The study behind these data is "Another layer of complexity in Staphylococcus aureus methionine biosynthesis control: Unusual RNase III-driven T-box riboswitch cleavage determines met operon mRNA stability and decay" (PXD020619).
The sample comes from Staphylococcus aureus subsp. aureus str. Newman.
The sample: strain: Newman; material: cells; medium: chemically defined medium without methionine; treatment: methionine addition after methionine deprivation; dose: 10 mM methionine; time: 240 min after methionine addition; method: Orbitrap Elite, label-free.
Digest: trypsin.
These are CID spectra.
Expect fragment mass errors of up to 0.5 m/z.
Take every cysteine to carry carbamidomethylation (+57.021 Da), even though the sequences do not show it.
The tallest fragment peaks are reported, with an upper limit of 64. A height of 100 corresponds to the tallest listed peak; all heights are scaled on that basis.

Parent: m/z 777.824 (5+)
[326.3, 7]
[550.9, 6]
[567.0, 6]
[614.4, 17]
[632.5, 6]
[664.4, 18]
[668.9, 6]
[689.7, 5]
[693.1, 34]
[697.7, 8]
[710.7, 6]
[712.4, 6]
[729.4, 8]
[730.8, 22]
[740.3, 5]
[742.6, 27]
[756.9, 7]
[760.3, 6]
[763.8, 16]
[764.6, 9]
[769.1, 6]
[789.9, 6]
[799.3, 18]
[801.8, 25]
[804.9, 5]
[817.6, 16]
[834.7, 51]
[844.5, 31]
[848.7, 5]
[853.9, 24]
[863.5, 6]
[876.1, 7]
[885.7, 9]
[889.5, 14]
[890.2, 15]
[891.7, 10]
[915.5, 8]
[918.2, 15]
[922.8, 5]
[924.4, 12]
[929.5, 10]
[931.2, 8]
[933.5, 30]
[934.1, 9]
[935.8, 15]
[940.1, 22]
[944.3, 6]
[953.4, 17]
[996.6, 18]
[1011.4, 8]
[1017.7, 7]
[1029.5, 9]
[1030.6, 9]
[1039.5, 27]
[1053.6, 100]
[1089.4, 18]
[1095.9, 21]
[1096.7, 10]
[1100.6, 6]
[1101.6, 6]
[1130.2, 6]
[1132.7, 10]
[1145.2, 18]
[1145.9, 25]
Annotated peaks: y6 (614.4) | y7 (729.4) | y8 (844.5) | y9 (915.5) | y10 (1029.5) | y11 (1100.6) | y11^2 (550.9) | y14^2 (664.4) | y16^2 (742.6) | y18^2 (848.7) | b18^2 (889.5) | b19^2 (933.5) | b21^2 (1039.5) | b22^2 (1095.9) | b23^2 (1145.2) | b25^3 (834.7) | b29^3 (929.5) | y7-17 (712.4) | b21^3 or y15^2 (693.1) | b28^3 or b10-17 (891.7) | y21^2 or y10-18 (1011.4)
Match: VAVAGGIKPDTIKDIVAESPDLVIVGGGIANADDPVEAAK (fairly high)
Bond coverage: 14 of 39; Protein's organism: Staphylococcus aureus; Residues whose order the peaks leave open: V1-E18, P20-D21, G27-I29, P35-K40